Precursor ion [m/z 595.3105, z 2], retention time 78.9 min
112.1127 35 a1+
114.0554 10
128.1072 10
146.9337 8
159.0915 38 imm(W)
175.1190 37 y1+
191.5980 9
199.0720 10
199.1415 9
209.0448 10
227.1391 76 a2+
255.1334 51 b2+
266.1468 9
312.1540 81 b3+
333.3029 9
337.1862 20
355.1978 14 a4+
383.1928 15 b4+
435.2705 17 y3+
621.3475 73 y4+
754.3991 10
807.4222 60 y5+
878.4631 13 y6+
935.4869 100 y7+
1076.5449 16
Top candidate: (+26.02)-LDGAWWFLR [probable, 85%] / something else [unlikely, 15%]
Modified residues: an acetaldehyde adduct on the N-terminus
Matched intensity: 82%
Bonds covered: 6 of 8
Species: Homo sapiens
Observed mass: 1188.606 Da

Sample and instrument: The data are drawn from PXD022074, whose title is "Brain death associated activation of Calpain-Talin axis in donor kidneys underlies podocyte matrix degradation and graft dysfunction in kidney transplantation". Biological source: Homo sapiens. Sample details: run type: fraction series; material: kidney cortex biopsy, pooled; fraction: gel slice 13. Digestion protease: trypsin. Source instrument: Q Exactive HF.